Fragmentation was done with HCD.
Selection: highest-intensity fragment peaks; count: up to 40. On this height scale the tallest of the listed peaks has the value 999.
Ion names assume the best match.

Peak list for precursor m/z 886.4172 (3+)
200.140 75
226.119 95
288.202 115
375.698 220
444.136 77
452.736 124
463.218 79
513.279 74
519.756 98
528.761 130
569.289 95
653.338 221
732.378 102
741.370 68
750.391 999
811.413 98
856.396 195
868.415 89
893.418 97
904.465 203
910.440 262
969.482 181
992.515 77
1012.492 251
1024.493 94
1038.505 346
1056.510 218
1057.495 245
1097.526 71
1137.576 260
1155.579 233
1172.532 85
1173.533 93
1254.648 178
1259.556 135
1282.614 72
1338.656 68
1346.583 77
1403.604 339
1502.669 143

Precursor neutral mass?
The expression (m/z − 1.00728) × 3 evaluates to 2656.230 Da.

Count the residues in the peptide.
The peptide has 24 residues.

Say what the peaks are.
y_6+ (653.34) | y_7+ (750.39) | y_7++ (375.70) | y_9+ (1057.50) | y_11+ (1259.56) | y_12+ (1346.58) | y_13+ (1403.60) | y_14+ (1502.67) | b_4+ (513.28) | b_6+ (741.37) | b_7+ (856.40) | b_8+ (969.48) | b_9+ (1056.51) | b_9++ (528.76) | b_10+ (1155.58) | b_11+ (1254.65) | y_7-H2O+ (732.38) | b_9-H2O+ (1038.51) | b_9-H2O++ (519.76) | b_10-H2O+ (1137.58) | b_10-H2O++ (569.29)

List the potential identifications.
* VYLHNNN(deam)ISVVGSSDFC(cam)PPGHNTK: 0.85
* VYLHN(deam)NNISVVGSSDFC(cam)PPGHNTK: 0.05
* VYLHNN(deam)NISVVGSSDFC(cam)PPGHNTK: 0.05
These differ only in where the modification sits.